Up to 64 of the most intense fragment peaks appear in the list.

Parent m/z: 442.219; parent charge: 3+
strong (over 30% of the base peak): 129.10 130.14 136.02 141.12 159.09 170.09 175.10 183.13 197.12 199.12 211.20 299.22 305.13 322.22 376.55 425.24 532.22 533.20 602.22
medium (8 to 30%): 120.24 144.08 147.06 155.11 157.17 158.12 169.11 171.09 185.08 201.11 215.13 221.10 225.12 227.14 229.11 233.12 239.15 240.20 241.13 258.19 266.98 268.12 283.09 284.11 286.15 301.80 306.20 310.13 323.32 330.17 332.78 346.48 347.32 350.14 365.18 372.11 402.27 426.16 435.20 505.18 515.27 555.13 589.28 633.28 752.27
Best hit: unassigned

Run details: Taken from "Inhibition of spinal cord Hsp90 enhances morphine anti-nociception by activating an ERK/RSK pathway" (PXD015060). The biological source of the sample is Mus musculus. The study asks how inhibiting Hsp90 in the spinal cord changes mu-opioid receptor signaling and morphine pain relief in mice. For proteomics, spinal cord lysates from mice treated intrathecally with the Hsp90 inhibitor 17-AAG or with vehicle (3 mice each) were compared by label-free quantitative proteomics. Instrument = Orbitrap Fusion Lumos. Fragment m/z values are accurate only to about 0.5.